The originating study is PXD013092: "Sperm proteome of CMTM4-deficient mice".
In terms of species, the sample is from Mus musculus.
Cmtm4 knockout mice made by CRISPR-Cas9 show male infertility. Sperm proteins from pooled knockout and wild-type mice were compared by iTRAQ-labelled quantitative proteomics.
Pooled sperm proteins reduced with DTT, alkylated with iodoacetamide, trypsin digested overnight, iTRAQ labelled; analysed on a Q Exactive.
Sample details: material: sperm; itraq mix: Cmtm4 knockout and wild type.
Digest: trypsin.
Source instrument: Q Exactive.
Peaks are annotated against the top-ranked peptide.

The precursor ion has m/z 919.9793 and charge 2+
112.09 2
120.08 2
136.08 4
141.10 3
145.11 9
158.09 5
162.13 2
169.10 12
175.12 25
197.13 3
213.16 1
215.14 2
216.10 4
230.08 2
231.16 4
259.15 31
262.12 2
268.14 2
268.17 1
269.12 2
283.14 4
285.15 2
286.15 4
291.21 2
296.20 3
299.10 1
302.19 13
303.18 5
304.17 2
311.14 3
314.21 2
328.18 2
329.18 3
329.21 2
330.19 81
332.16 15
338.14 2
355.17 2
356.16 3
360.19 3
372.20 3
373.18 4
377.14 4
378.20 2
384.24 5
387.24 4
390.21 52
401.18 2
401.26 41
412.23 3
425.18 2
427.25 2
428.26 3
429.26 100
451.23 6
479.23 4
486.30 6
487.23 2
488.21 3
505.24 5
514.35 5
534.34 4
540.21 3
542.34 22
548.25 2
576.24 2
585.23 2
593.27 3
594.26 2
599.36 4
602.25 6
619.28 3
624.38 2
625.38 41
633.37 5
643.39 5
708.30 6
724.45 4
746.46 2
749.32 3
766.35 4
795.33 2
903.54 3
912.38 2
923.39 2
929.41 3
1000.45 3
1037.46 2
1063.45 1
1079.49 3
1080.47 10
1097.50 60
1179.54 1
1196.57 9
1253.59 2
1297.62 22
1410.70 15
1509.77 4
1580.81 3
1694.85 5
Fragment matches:
112.09: Imm-R-NH3
120.08: Imm-F
136.08: Imm-Y
141.10: int(PA-CO)
145.11: intact tag
158.09: y1-NH3
169.10: int(PA)
175.12: y1
197.13: int(VP)
213.16: int(VI)
215.14: int(IT)
216.10: int(SQ)
230.08: int(ND)
231.16: a1
259.15: b1
262.12: int(FN)
268.17: int(VPA)
283.14: int(YF-CO)
286.15: y2-NH3
296.20: int(VIT-H2O)
302.19: a2
303.18: y2
311.14: int(YF)
314.21: int(VIT)
330.19: b2
332.16: int(PAY)
372.20: y3-H2O
373.18: y3-NH3
377.14: int(FND)
390.21: y3
401.26: a3
412.23: b3-NH3
425.18: int(YFN)
429.26: b3
479.23: int(PAYF)
487.23: y4-H2O
488.21: y4-NH3
505.24: y4
514.35: a4
540.21: int(YFND)
542.34: b4
593.27: int(PAYFN)
602.25: y5-NH3
619.28: y5
625.38: b5-H2O
643.39: b5
708.30: int(PAYFND)
724.45: b6-H2O
749.32: y6-NH3
766.35: y6
912.38: y7-NH3
929.41: y7
1000.45: y8
1079.49: y9-H2O
1080.47: y9-NH3
1097.50: y9
1179.54: y10-NH3
1196.57: y10
1297.62: y11
1410.70: y12
1509.77: y13
1580.81: y14
Interpretation: (itraq4)-NAVITVPAYFNDSQR (0.99)
Calculated mass: 1837.9444 Da
Mass error: -0.2 ppm
Matched intensity: 88%
Cleavages seen: 14 of 14
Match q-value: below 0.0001
Neutral mass: 1837.944 Da
Stretches of unproven order: none